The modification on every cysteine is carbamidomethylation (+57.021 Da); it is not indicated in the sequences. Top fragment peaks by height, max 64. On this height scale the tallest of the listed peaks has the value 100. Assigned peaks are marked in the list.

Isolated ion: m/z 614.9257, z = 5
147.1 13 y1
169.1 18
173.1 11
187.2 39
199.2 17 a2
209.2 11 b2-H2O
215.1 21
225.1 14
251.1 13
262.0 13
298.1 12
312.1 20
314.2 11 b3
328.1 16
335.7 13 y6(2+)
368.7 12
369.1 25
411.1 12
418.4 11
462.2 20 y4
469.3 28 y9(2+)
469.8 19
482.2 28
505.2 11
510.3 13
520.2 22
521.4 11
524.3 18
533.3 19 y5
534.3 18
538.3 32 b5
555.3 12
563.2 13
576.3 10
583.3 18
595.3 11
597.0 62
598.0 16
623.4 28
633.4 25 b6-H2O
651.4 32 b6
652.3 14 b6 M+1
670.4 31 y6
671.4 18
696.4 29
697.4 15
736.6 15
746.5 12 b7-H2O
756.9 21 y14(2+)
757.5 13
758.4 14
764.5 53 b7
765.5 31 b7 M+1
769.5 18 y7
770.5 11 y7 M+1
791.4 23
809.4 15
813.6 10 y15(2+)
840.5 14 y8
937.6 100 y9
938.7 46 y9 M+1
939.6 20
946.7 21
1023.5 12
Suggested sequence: LLSHSLLVTLACHLPN[Deamidated]DFTPAVHASLDK
Match confidence: moderate
Could also be: -
Neutral mass: 3069.592 Da

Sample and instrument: The proteins had been digested by trypsin. Fragmentation method: HCD. MS2 resolution: low (0.5 m/z tolerance).